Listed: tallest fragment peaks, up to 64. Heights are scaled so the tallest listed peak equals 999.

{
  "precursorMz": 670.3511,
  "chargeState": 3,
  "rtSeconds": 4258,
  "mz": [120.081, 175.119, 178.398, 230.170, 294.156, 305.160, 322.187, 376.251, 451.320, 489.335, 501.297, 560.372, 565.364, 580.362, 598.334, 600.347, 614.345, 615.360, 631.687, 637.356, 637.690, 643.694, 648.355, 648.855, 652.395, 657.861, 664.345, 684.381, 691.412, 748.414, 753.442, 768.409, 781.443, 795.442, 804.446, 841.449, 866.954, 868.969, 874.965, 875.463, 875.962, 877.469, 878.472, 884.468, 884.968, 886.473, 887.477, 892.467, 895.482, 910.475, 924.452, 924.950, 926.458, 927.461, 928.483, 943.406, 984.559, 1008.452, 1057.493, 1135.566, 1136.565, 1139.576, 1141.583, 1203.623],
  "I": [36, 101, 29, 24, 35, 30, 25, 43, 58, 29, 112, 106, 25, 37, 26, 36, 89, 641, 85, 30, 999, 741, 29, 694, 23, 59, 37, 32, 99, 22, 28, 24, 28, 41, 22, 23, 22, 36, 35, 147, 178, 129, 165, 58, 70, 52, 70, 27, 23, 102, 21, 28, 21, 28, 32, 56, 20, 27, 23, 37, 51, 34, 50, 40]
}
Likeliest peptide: [TMTpro]-ALAMPGRPES[Phospho]PPVFR (confidence 99%)
Molecular formula: C81[13C]7H143N22[15N]2O25PS; Error: +1.2 ppm; Share of listed intensity explained: 55%; Backbone bonds with an ion: 9 of 14; Taxon: Homo sapiens; Neutral mass: 2008.031 Da
Ions assigned:
120.081 → immonium F
175.119 → y1
305.160 → y2-NH3
322.187 → y2
376.251 → b1
489.335 → b2
501.297 → b7²⁺
560.372 → b3
598.334 → y5-NH3
614.345 → b9²⁺
615.360 → y5
637.690 → p-H3PO4³⁺
648.855 → b10-H3PO4²⁺
664.345 → p-H2O³⁺
684.381 → y6-H3PO4
691.412 → b4
768.409 → y14-H3PO4²⁺
795.442 → b13-H3PO4²⁺
868.969 → b14-H3PO4²⁺
910.475 → y8-H3PO4
984.559 → b7-NH3
1008.452 → y8

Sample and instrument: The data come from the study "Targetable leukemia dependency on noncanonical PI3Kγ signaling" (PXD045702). The sample under study is from Homo sapiens. The sample: extract: phosphopeptide enrichment (Fe-NTA). Protease used: trypsin. These are HCD spectra acquired on Orbitrap Fusion Lumos.